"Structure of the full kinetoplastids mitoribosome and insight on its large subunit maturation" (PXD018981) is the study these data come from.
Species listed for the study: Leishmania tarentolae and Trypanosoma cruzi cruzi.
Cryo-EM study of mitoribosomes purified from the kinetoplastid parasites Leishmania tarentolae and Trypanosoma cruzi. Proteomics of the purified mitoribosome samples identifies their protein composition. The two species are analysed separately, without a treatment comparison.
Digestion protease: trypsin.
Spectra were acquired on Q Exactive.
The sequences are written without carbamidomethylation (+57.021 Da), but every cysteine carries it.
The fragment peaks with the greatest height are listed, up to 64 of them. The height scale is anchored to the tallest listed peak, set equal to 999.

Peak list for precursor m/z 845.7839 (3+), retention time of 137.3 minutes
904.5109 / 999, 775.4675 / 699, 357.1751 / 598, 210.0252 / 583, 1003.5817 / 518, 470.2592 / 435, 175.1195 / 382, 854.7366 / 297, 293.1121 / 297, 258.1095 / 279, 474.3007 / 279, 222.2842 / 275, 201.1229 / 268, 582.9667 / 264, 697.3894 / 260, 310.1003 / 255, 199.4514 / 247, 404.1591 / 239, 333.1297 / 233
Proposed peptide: VEQLVQNLTSYEQVESTLSVLR [very likely, 90%]
Modifications: none
Chemical formula: C110H183N29O39
Theoretical neutral mass: 2534.3228 Da
Error: +2.8 ppm
Backbone bonds with an ion: 8 of 21
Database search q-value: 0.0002
Taxon: Leishmania tarentolae
Neutral mass: 2534.330 Da
Order not fixed by the main ion series: V1-Q3, V5-Q6, N7-Q13, S16-L18, S19-L21
Ion assignments: [(175.1195, "y1+ +R"), (474.3007, "y4+ +SVL"), (775.4675, "y7+ +STL"), (904.5109, "y8+ +E"), (1003.5817, "y9+ +V"), (357.1751, "b3+ +VEQ"), (470.2592, "b4+ +L"), (697.3894, "b6+ +VQ"), (201.1229, "a2+"), (258.1095, "internal-EQ"), (293.1121, "internal-YE")]